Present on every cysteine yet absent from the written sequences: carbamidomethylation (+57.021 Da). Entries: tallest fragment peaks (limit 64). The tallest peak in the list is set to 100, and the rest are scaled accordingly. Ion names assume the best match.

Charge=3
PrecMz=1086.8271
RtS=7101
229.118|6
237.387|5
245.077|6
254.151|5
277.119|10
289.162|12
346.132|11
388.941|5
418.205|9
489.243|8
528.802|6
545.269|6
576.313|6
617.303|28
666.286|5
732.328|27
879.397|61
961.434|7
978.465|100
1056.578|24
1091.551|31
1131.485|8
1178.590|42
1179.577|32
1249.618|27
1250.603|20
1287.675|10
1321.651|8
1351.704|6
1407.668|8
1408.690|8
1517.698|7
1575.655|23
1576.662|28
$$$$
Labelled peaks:
289.162 y2+
418.205 y3+
489.243 y4+
617.303 y5+
732.328 y6+
879.397 y7+
978.465 y8+
1091.551 y9+
1178.590 y10+
1249.618 y11+
277.119 b2+
1131.485 b10+
1575.655 b14+
961.434 y8-NH3+
229.118 internal DL
245.077 internal DE
1576.662 b14+ iso1
Peptide candidates: {"EFDLHGGM(ox)EVTDEVFESAASIVFDQAENR": 0.99}
PTMs: oxidation on M8
Formula: C140H208N36O52S
Monoisotopic mass: 3257.4459 Da
Explained intensity: 72%
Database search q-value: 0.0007
Source protein: Ornithine carbamoyltransferase subunit F (argF, P06960)
Position in protein: 292-320
Organism: Escherichia coli

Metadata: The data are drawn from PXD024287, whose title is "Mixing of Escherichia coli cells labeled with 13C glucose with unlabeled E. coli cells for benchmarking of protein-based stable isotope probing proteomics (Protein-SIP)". The sample analysed here came from Escherichia coli. Experimental condition: strain: K-12; material: cell pellet; medium: M9 minimal medium with glucose. The protease used was trypsin. Acquired on Q Exactive Plus with HCD.